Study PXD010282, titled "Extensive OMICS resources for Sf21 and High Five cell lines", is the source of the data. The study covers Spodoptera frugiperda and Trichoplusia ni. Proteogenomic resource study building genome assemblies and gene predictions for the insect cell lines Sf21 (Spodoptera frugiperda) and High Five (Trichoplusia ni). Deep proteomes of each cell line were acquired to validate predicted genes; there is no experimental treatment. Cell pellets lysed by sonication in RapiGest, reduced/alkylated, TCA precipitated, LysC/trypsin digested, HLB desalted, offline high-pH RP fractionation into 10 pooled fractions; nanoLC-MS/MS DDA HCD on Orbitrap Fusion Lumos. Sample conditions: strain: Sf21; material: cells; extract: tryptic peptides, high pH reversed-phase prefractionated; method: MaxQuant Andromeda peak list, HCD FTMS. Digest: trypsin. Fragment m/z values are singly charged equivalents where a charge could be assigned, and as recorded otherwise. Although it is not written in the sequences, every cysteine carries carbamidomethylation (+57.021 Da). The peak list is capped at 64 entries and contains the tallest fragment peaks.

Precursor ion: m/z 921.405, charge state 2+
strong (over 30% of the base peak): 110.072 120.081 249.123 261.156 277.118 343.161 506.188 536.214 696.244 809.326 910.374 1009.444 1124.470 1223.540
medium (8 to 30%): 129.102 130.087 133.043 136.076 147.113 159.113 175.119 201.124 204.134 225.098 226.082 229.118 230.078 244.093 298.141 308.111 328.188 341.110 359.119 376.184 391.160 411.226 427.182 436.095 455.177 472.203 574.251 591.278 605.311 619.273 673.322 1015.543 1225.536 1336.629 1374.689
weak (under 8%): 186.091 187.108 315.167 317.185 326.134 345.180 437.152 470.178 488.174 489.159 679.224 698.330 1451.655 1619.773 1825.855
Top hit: FENDLVDVTLCCDGGK
Probability correct: 99%
Other contenders: nothing close
PTMs: only the fixed ones
Calculated monoisotopic mass: 1840.7972 Da
Explained intensity: 76%
Bonds covered: 14 of 15
Measured neutral mass: 1840.795 Da
Stretches of unproven order: F1-E2
Interpreted peaks:
imm(F): 120.081
y10: 1124.470
y8: 910.374
y6: 696.244
b2: 277.118
a2: 249.123
y3: 261.156
b4: 506.188
y5: 536.214
y11: 1223.540
int NDL: 343.161
y9: 1009.444
y7: 809.326
int ND: 230.078
y4: 376.184
y1: 147.113
int END: 359.119
b3: 391.160
int CCD: 436.095
y1-H2O: 129.102
a5: 591.278
int END-H2O: 341.110
y12: 1336.629
b5: 619.273
y1-NH3: 130.087
imm(C(cam)): 133.043
int ENDL: 472.203
int DL: 229.118
int EN: 244.093
int EN-H2O: 226.082
int DLV: 328.188
y2: 204.134
int VT: 201.124
b4-H2O: 488.174
b4-NH3: 489.159
y2-NH3: 187.108
y6-NH3: 679.224
y13: 1451.655